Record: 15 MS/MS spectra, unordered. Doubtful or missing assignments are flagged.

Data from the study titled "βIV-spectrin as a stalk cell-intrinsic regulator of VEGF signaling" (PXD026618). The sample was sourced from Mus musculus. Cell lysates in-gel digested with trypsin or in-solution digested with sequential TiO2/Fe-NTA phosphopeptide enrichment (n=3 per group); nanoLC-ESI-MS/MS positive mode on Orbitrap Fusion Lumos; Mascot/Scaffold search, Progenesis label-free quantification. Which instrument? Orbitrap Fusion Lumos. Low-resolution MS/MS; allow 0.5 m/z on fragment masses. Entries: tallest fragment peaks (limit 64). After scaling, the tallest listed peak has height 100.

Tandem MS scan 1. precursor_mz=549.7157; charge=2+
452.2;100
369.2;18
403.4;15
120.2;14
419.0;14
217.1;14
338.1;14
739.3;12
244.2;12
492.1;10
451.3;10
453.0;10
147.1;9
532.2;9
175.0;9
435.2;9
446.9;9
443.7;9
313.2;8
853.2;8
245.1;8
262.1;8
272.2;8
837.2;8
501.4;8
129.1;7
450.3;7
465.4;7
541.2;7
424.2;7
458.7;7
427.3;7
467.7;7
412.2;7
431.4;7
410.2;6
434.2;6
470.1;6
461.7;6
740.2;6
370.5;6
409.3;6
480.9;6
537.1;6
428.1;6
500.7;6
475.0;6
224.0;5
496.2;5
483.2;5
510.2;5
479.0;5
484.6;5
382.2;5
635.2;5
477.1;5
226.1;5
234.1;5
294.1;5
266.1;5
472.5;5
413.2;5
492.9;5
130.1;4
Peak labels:
- 147.1: y(1)
- 244.2: y(2)
- 635.2: y(5)
- 262.1: b(2)
- 129.1: y(1)-H2O
- 313.2: y(3)-H3PO4
- 450.3: y(4)-H3PO4
- 537.1: y(5)-H3PO4
- 739.3: y(7)-H3PO4
- 853.2: y(8)-H3PO4
- 234.1: a(2)
- 740.2: y(7)-H3PO4 isotope
Proposed peptide: FNSDSHS(+79.97)PK (good)
PTMs: phosphorylation on S7

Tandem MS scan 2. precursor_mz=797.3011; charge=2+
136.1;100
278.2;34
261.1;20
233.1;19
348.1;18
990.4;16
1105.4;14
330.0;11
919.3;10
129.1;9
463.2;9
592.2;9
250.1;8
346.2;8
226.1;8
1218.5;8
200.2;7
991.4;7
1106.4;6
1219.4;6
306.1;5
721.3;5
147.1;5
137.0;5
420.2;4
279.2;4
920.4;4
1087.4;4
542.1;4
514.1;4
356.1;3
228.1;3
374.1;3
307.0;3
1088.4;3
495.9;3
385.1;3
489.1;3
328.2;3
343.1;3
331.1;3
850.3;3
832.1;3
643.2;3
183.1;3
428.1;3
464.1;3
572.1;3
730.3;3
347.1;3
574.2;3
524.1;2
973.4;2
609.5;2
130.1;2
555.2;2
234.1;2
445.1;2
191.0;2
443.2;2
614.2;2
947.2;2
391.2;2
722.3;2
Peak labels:
- 147.1: y(1)
- 261.1: y(2)
- 348.1: y(3)
- 463.2: y(4)
- 592.2: y(5)
- 721.3: y(6)
- 850.3: y(7)
- 278.2: b(2)
- 391.2: b(3)
- 129.1: y(1)-H2O
- 445.1: y(4)-H2O
- 574.2: y(5)-H2O
- 919.3: y(8)-H3PO4
- 990.4: y(9)-H3PO4
- 1105.4: y(10)-H3PO4
- 1218.5: y(11)-H3PO4
- 374.1: b(3)-NH3
- 489.1: b(4)-NH3
- 250.1: a(2)
- 464.1: y(4) isotope
- 722.3: y(6) isotope
- 920.4: y(8)-H3PO4 isotope
- 991.4: y(9)-H3PO4 isotope
- 1106.4: y(10)-H3PO4 isotope
- 1219.4: y(11)-H3PO4 isotope
Proposed peptide: YNLDAS(+79.97)EEEDSNK (firm)
PTMs: phosphorylation on S6

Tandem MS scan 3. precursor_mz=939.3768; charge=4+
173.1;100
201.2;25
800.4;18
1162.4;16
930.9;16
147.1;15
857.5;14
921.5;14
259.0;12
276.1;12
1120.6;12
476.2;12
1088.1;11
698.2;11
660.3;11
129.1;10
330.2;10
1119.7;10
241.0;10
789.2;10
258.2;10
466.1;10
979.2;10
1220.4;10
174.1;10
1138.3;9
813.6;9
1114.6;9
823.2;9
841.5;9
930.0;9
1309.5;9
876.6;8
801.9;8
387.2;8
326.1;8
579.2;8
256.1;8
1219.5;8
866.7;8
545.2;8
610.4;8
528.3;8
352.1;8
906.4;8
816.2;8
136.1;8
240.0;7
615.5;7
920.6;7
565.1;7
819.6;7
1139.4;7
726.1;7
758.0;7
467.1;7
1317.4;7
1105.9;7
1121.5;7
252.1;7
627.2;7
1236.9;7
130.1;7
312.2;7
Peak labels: nothing assigned
Proposed peptide: no reliable match

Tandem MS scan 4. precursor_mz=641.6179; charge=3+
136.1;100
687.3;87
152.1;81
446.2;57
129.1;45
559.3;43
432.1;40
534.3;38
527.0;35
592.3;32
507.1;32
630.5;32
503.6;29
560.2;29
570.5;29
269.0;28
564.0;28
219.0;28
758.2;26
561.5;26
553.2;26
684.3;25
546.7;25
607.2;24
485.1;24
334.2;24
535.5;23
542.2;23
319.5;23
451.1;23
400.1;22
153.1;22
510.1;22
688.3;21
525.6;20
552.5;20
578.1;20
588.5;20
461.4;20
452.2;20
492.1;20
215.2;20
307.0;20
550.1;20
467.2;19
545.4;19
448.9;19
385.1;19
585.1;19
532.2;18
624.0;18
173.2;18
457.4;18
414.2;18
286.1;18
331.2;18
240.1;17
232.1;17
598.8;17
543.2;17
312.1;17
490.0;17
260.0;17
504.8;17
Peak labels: nothing assigned
Proposed peptide: unknown

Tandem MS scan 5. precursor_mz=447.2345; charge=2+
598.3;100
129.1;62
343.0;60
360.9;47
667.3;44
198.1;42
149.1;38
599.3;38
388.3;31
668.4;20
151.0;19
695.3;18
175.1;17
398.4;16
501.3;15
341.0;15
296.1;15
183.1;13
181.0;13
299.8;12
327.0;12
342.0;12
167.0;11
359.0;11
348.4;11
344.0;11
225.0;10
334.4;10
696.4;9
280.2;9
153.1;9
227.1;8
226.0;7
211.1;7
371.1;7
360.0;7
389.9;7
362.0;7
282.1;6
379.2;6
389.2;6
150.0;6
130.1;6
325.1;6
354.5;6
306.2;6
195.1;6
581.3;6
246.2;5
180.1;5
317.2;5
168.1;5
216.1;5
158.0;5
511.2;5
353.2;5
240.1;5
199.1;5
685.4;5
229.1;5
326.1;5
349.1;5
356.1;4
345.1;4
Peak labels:
- 175.1: y(1)
- 246.2: y(2)
- 317.2: y(3)
- 388.3: y(4)
- 501.3: y(5)
- 598.3: y(6)
- 299.8: y(6)++
- 296.1: b(2)
- 229.1: y(2)-NH3
- 371.1: y(4)-NH3
- 667.3: y(7)-H3PO4
- 334.4: y(7)-H3PO4++
- 198.1: b(2)-H3PO4
- 398.4: parent-H3PO4++
- 389.2: y(4) isotope
- 599.3: y(6) isotope
- 668.4: y(7)-H3PO4 isotope
Proposed peptide: KS(+79.97)PIAAAR (firm)
PTMs: phosphorylation on S2

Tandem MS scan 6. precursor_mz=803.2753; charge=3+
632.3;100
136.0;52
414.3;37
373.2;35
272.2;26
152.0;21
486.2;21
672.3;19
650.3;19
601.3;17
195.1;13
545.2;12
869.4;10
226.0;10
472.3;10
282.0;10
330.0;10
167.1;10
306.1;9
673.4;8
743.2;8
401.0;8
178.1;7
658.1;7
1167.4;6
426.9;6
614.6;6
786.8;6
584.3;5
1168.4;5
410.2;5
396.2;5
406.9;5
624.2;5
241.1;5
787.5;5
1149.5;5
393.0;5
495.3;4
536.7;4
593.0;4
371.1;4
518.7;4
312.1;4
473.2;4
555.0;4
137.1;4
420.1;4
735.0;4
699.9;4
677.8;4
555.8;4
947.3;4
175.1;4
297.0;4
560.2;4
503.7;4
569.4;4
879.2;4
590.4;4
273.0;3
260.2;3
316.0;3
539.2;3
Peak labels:
- 175.1: y(1)
- 272.2: y(2)
- 472.3: y(4)
- 601.3: y(5)
- 672.3: y(6)
- 743.2: y(7)
- 195.1: b(2)
- 658.1: b(7)
- 330.0: b(7)++
- 869.4: y(9)-H3PO4
- 560.2: b(7)-H3PO4
- 947.3: b(10)-H3PO4
- 614.6: b(13)-H3PO4++
- 167.1: a(2)
- 673.4: y(6) isotope
Proposed peptide: GHPS(+79.97)AGAEEEGGS(+79.97)DGS(+79.97)AAEAEPR (firm)
PTMs: phosphorylation on S4, phosphorylation on S13 and phosphorylation on S16

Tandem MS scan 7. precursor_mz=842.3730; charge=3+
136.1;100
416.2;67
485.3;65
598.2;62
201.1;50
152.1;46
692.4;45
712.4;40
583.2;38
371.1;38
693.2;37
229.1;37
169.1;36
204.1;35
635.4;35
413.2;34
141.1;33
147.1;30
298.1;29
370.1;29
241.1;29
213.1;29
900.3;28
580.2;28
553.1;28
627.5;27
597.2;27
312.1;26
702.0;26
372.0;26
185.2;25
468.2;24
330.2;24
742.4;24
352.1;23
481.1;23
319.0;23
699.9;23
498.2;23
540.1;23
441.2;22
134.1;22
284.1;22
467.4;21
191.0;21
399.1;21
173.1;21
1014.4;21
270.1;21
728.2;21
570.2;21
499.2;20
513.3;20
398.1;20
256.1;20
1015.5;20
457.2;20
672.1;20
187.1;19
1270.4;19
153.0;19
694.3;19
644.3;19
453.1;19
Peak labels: nothing assigned
Proposed peptide: no reliable match

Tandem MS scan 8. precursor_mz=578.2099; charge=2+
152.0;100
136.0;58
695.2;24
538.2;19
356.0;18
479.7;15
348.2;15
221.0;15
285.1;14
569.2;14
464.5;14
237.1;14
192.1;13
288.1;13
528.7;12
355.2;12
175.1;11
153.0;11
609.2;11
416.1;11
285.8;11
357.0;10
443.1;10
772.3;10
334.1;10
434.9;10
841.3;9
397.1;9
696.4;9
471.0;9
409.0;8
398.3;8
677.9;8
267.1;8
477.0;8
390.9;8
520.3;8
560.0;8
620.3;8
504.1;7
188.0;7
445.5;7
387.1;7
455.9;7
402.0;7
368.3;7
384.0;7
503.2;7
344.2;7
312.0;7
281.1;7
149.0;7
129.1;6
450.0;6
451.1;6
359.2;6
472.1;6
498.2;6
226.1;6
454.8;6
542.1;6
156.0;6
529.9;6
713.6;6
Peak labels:
- 175.1: y(1)
- 288.1: y(2)
- 334.1: y(5)++
- 471.0: b(4)-H2O
- 237.1: a(2)
Proposed peptide: YTGS(+79.97)PDS(+79.97)LR (tentative) / YT(+79.97)GSPDS(+79.97)LR (speculative)
Too few site-determining ions to place the modification firmly.

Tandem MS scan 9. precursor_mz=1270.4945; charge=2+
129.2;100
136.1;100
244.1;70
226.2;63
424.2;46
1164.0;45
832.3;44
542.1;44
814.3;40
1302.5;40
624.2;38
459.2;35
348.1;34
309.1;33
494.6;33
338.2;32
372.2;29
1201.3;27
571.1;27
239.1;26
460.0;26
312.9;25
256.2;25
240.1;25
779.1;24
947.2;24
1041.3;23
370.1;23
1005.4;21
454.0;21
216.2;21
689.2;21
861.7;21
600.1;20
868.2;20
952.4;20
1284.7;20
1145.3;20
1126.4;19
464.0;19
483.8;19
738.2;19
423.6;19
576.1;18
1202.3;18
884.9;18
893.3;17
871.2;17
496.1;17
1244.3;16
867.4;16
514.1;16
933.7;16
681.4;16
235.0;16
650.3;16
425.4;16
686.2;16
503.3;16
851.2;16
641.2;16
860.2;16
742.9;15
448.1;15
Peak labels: nothing assigned
Proposed peptide: unassigned

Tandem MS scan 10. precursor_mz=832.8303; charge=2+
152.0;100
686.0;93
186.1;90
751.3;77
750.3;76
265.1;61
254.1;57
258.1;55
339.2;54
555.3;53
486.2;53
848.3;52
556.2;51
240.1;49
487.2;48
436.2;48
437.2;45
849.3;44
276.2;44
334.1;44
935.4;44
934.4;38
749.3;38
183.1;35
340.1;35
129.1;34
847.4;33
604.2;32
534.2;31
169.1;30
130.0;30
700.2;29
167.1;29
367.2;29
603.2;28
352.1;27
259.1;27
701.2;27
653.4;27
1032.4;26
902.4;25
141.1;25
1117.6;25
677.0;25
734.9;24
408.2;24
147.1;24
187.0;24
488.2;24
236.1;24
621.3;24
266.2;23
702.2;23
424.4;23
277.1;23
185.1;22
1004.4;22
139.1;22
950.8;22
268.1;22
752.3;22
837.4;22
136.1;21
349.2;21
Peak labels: nothing assigned
Proposed peptide: none found

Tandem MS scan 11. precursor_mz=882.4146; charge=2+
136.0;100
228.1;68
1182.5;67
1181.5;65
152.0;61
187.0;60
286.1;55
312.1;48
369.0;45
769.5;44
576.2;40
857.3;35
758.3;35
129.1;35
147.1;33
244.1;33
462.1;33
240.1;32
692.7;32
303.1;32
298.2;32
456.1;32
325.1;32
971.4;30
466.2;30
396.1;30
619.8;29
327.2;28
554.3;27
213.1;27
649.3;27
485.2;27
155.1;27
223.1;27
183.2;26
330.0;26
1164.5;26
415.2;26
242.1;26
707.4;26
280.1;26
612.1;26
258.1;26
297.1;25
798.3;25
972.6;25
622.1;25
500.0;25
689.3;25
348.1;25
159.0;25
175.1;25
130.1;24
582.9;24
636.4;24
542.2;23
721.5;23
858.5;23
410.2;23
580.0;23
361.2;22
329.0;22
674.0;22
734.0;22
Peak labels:
- 147.1: y(1)
- 462.1: y(4)
- 576.2: y(5)
- 689.3: y(6)
- 1182.5: y(10)
- 187.0: b(2)
- 286.1: b(3)
- 485.2: b(5)
- 129.1: y(1)-H2O
- 758.3: y(7)-H3PO4
- 857.3: y(8)-H3PO4
- 971.4: y(9)-H3PO4
- 582.9: y(10)-H2O++
- 1181.5: y(11)-H3PO4
- 396.1: b(4)-H2O
- 159.0: a(2)
- 258.1: a(3)
- 554.3: a(6)
- 858.5: y(8)-H3PO4 isotope
Proposed peptide: DAVQAPLNVS(+79.97)LNEEGK (firm)
PTMs: phosphorylation on S10

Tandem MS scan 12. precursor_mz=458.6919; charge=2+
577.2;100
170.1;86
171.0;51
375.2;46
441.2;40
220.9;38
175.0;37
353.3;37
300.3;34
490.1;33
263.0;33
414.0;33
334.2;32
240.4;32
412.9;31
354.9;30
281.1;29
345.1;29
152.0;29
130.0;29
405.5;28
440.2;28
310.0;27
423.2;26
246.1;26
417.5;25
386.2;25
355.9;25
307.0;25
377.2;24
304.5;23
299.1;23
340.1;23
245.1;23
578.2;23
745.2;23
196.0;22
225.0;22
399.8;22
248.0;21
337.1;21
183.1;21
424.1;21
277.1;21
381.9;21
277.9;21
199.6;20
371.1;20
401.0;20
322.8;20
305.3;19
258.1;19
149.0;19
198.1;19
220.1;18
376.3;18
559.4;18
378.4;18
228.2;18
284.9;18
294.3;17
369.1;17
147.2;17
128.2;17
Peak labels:
- 175.0: y(1)
- 375.2: y(3)
- 490.1: y(4)
- 577.2: y(5)
- 340.1: b(3)
- 245.1: y(2)-NH3
- 578.2: y(5) isotope
Proposed peptide: T(+79.97)SASDLSR (tentative) / TS(+79.97)ASDLSR (speculative)
Too few site-determining ions to place the modification firmly.

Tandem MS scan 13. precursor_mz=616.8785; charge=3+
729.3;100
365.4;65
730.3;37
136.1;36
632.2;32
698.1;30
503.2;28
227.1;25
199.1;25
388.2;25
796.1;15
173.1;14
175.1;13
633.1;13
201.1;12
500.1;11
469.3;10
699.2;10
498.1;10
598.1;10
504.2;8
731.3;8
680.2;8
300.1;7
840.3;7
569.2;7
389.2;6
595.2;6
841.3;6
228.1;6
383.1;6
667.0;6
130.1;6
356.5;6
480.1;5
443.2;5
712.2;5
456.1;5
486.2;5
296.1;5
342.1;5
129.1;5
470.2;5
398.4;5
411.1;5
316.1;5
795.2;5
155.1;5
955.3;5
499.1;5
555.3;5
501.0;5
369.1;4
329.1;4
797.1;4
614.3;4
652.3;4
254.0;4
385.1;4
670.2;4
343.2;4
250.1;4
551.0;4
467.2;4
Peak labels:
- 175.1: y(1)
- 388.2: y(3)
- 503.2: y(4)
- 632.2: y(5)
- 729.3: y(6)
- 365.4: y(6)++
- 201.1: b(2)
- 316.1: b(3)
- 598.1: b(5)
- 486.2: y(4)-NH3
- 614.3: y(5)-H2O
- 469.3: y(8)-H2O++
- 385.1: b(4)-H3PO4
- 500.1: b(5)-H3PO4
- 796.1: b(7)-H3PO4
- 173.1: a(2)
- 389.2: y(3) isotope
- 501.0: b(5)-H3PO4 isotope
- 504.2: y(4) isotope
- 633.1: y(5) isotope
- 730.3: y(6) isotope
- 797.1: b(7)-H3PO4 isotope
Proposed peptide: AEDS(+79.97)DS(+79.97)EPEPEDNVR (firm)
PTMs: phosphorylation on S4 and phosphorylation on S6

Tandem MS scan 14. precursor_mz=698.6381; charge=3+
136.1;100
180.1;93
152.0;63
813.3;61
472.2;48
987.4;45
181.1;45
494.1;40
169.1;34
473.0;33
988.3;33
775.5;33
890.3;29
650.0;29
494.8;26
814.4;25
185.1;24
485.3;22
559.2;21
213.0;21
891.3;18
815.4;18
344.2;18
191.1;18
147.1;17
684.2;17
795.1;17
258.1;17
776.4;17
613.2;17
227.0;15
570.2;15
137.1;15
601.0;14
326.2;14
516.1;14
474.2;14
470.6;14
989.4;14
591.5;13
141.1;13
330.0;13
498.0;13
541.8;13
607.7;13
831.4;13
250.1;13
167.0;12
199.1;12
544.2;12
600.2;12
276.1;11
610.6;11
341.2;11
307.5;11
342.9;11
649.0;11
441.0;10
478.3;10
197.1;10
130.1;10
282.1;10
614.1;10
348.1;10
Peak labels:
- 147.1: y(1)
- 276.1: y(2)
- 472.2: y(4)
- 559.2: y(5)
- 775.5: y(7)
- 890.3: y(8)
- 987.4: y(9)
- 494.1: y(9)++
- 544.2: y(10)++
- 258.1: y(2)-H2O
- 141.1: b(2)-H2O
- 684.2: b(7)-H3PO4
- 813.3: b(8)-H3PO4
- 776.4: y(7) isotope
- 814.4: b(8)-H3PO4 isotope
- 891.3: y(8) isotope
- 988.3: y(9) isotope
Proposed peptide: ASLS(+79.97)PMDEPVPDSESPVEK (fair) / AS(+79.97)LSPMDEPVPDSESPVEK (speculative)
Too few site-determining ions to place the modification firmly.

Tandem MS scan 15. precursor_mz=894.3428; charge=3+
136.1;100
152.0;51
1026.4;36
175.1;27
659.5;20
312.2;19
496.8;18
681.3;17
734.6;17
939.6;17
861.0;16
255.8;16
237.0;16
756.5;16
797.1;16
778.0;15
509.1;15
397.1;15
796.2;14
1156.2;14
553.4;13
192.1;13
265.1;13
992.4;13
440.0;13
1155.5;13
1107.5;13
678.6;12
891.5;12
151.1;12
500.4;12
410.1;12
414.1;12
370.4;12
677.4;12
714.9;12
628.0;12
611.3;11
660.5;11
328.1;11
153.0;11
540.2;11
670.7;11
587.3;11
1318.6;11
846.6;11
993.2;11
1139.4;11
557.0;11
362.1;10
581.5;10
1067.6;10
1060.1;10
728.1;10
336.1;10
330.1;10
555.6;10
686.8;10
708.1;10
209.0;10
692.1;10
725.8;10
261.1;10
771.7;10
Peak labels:
- 175.1: y(1)
- 312.2: y(2)
- 553.4: y(4)
- 681.3: y(5)
- 939.6: y(7)
- 1026.4: y(8)
- 1155.5: y(9)
- 1318.6: y(10)
- 846.6: y(13)++
- 265.1: b(2)
- 362.1: b(3)-H2O
- 714.9: b(12)-H3PO4++
- 237.0: a(2)
- 136.1: immonium Y
Proposed peptide: YTDQS(+79.97)GEEEEDYESEEQLQHR (good) / YT(+79.97)DQSGEEEEDYESEEQLQHR (speculative)
Too few site-determining ions to place the modification firmly.
PTMs: phosphorylation on S5